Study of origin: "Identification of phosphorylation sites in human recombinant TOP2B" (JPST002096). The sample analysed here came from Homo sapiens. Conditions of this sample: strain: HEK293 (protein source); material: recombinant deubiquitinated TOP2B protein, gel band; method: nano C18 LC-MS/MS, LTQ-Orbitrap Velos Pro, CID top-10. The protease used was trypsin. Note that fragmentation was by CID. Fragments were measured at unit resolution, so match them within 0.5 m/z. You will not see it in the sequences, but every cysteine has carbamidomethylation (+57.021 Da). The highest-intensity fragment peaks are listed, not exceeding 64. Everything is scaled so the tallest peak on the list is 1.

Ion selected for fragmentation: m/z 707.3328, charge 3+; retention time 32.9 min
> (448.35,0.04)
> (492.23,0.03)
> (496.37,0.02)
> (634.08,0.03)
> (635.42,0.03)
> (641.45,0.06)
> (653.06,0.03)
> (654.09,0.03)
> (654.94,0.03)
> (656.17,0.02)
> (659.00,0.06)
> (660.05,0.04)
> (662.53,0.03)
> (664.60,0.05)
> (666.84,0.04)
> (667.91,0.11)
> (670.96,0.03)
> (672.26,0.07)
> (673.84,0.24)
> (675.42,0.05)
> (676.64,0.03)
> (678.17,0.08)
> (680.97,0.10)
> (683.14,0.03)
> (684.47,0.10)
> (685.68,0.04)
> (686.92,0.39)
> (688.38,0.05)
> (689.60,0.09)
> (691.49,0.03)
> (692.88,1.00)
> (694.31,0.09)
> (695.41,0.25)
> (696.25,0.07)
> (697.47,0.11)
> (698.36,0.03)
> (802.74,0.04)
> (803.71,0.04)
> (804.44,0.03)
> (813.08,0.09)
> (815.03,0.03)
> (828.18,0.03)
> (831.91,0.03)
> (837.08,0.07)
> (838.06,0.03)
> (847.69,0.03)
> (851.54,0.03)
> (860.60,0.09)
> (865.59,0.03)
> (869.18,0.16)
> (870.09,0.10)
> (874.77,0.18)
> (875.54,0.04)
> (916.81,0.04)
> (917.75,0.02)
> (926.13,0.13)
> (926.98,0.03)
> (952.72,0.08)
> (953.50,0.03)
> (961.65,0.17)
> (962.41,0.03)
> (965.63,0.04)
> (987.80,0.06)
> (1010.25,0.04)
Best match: TPALISDYKEYHTDTTVK and a calcium ion in place of two protons (+37.947 Da), position not fixed by the fragments (prob. 90%)
Protein: DNA topoisomerase 2-beta (TOP2B, Q02880); Protein positions: 971-988; Observed mass: 2118.977 Da
Identified fragments: 692.88 [y11²⁺] | 673.84 [y17³⁺] | 961.65 [y16²⁺] | 926.13 [y15²⁺] | 860.60 [y14-H2O²⁺] | 813.08 [y13²⁺] | 448.35 [y4] | 496.37 [b5]